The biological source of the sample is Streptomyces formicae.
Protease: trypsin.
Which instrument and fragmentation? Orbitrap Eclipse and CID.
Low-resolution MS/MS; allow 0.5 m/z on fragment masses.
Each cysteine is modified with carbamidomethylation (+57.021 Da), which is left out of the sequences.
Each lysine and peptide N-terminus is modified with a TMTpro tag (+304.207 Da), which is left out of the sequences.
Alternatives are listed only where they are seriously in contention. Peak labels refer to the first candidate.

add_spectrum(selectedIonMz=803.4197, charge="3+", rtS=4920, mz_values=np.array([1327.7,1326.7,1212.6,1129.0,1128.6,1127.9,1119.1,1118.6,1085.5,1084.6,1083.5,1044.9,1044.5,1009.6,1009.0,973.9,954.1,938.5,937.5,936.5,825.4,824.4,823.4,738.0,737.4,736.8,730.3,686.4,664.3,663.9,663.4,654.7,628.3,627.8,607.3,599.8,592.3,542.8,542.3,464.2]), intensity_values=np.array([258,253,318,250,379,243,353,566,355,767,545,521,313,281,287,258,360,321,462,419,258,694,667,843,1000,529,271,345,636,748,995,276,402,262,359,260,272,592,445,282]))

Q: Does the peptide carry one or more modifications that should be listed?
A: No, none to report.

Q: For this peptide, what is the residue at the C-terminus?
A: R, arginine.

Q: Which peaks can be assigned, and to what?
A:
* 464.2 = y4
* 592.3 = y5 +Q
* 823.4 = y7 +CA
* 936.5 = y8 +L
* 1083.5 = y9 +F
* 599.8 = b8^2+
* 627.8 = b9^2+ +G
* 736.8 = b11^2+ +AF
* 1044.5 = b17^2+
* 542.3 = y9^2+ or b7^2+

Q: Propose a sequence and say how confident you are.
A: {"HVVDTNLNGAFLCAQAAFR": "very strong"}

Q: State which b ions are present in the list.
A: b8, b9, b11 and b17.

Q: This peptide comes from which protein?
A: Putative oxidoreductase (KY5_2289, A0A291Q748), residues 114 to 132.

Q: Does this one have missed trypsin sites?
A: Missed cleavages: none.

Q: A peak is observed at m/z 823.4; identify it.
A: Peak at m/z 823.4, assigned y7: the last 7 residues (CAQAAFR), charge 1+.